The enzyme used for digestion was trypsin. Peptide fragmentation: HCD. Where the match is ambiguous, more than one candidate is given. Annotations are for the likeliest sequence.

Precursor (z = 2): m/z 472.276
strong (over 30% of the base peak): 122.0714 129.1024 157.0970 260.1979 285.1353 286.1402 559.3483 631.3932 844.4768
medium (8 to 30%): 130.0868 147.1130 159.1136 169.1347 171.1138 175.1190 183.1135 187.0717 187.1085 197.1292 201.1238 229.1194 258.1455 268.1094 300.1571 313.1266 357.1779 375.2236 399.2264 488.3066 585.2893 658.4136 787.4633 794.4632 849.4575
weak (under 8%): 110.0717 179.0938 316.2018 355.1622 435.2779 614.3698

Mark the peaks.
- 147.1130: y1
- 260.1979: y2
- 375.2236: y3
- 488.3066: y4
- 559.3483: y5
- 658.4136: y6
- 787.4633: y7
- 844.4768: y8
- 157.0970: b2
- 286.1402: b3
- 130.0868: y1-NH3
- 129.1024: a2
- 258.1455: a3
- 171.1138: internal VA
- 187.0717: internal GE
- 201.1238: internal EV-CO
- 229.1194: internal EV
- 300.1571: internal EVA
- 357.1779: internal GEVA
- 399.2264: internal VALD

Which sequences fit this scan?
VGEVALDIK
Match confidence: 99%

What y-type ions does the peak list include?
y1, y2, y3, y4, y5, y6, y7 and y8.

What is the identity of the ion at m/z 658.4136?
m/z: 658.4136 | Ion: y6 | Description: the last 6 residues (VALDIK), charge 1+